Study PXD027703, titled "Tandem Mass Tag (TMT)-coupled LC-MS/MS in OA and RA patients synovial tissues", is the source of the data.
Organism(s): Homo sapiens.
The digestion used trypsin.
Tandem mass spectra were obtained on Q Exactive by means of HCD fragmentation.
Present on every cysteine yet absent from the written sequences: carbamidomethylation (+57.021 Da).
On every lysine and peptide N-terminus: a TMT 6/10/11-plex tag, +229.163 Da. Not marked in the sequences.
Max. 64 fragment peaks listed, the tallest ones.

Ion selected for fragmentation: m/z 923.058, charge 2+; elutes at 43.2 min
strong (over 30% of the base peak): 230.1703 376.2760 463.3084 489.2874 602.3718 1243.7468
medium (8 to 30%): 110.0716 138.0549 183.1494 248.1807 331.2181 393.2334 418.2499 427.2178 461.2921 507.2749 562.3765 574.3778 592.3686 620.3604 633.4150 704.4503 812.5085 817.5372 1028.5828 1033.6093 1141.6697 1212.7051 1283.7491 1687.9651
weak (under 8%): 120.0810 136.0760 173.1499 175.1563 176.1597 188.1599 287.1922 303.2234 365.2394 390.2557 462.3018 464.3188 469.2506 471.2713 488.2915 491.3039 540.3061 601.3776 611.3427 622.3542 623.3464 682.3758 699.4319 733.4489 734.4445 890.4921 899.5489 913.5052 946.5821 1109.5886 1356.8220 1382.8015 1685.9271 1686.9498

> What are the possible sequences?
1) TSALPISEIAAVSK, probability 0.99

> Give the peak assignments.
230.17 [cleaved tag]; 303.22 [a(1)]; 331.22 [b(1)]; 376.28 [y(1)]; 390.26 [a(2)]; 418.25 [b(2)]; 427.22 [internal PISE]; 461.29 [a(3)]; 463.31 [y(2)]; 489.29 [b(3)]; 540.31 [internal PISEI]; 562.38 [y(3)]; 574.38 [a(4)]; 602.37 [b(4)]; 611.34 [internal PISEIA]; 633.42 [y(4)]; 704.45 [y(5)]; 812.51 [b(6)]; 817.54 [y(6)]; 899.55 [b(7)]; 946.58 [y(7)]; 1028.58 [b(8)]; 1033.61 [y(8)]; 1141.67 [b(9)]; 1212.71 [b(10)]; 1243.75 [y(10)]; 1283.75 [b(11)]; 1356.82 [y(11)]; 1382.80 [b(12)]